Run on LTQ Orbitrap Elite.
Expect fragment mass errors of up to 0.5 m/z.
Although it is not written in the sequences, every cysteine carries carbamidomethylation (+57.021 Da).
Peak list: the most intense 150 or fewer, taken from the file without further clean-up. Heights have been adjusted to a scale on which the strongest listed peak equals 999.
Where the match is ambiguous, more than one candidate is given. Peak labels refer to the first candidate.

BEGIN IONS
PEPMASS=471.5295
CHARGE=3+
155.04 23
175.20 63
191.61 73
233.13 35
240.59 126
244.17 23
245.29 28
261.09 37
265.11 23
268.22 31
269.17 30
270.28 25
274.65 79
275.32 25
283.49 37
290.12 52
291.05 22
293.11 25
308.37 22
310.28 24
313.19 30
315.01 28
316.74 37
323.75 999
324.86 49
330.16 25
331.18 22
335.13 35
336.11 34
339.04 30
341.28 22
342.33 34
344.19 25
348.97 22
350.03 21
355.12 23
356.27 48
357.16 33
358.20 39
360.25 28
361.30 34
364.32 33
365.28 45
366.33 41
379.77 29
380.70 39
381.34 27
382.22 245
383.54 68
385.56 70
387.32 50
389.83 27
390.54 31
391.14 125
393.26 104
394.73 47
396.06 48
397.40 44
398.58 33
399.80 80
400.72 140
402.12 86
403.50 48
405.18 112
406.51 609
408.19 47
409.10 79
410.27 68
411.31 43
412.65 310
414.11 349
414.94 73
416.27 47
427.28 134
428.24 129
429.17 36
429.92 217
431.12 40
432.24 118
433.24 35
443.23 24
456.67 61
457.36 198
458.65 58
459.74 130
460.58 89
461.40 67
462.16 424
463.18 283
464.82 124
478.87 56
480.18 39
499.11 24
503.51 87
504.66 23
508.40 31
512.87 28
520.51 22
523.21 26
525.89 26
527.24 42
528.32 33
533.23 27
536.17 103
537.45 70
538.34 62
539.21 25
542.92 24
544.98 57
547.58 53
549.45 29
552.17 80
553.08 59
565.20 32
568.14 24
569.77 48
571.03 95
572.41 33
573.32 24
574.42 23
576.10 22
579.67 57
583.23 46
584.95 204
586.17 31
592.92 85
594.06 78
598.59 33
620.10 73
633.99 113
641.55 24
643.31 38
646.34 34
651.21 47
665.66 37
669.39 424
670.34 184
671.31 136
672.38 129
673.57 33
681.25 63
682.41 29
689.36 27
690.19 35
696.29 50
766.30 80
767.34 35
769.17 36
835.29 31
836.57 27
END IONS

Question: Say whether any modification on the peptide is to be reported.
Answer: Yes, the peptide bears phosphorylation on S3 and phosphorylation on S5.

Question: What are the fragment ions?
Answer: 457.36 (y3+), 669.39 (y5+), 313.19 (b2+), 480.18 (b3+), 633.99 (b9++), 382.22 (b3-H3PO4+), 462.16 (b3-H2O+), 323.75 (b5-H3PO4++), 429.92 (b7-H3PO4++), 503.51 (b8-H3PO4++), 584.95 (b9-H3PO4++), 240.59 (b3++ or b4-H3PO4++), 412.65 (b6-H2O++ or b6-NH3++), 670.34 (y5+ iso1)

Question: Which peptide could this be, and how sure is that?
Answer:
1. RRS[Phospho]PS[Phospho]PDFYK (0.99)

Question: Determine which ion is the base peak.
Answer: m/z 323.75 is identified as b5-H3PO4++, representing the first 5 residues (RRSPS), charge 2+ after loss of phosphoric acid.

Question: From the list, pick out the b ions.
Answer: b2, b3 and b9.

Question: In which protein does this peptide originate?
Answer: U2 small nuclear ribonucleoprotein auxiliary factor 35 kDa subunit-related protein 2 (Zrsr2, Q62377), residues 385 to 394.

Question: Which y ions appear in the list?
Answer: y3 and y5.